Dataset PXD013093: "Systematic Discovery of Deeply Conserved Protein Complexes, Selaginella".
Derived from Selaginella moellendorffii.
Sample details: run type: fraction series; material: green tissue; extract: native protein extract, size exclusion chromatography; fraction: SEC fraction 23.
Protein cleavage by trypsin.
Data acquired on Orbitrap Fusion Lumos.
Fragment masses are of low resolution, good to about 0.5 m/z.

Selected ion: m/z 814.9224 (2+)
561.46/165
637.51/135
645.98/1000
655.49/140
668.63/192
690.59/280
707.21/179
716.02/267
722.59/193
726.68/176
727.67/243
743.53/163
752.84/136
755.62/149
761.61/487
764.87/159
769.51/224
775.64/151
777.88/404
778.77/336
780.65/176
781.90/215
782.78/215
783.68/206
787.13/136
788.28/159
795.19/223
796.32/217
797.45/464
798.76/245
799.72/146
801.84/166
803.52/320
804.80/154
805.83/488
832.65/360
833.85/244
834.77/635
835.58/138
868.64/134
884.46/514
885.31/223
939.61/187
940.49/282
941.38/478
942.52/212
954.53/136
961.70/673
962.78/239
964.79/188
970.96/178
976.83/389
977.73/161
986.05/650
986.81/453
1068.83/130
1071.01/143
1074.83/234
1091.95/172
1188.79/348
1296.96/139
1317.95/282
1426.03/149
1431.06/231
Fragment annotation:
ion	m/z
y5	561.46
y6 +E	690.59
y7 +A	761.61
y8 +A	832.65
y9 +E	961.70
y10 +L	1074.83
y11 +N	1188.79
y12 +E	1317.95
y13 +I	1431.06
b6	668.63
b8 +EA	868.64
b9 +A	939.61
b10 +E	1068.83
b12 +EV	1296.96
b13 +E	1426.03
y7-H2O	743.53
b7-NH3	780.65
p-H2O 2+	805.83
y9 M+1	962.78
Peptide: VVIENLEAAEEVEGK
Est. probability: 99%
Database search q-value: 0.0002; Protein match: glutamine--tRNA ligase (SELMODRAFT_168502, D8R589); Position in protein: 573-587; Neutral mass: 1627.830 Da; Order taken from the database: E11-V12, G14-K15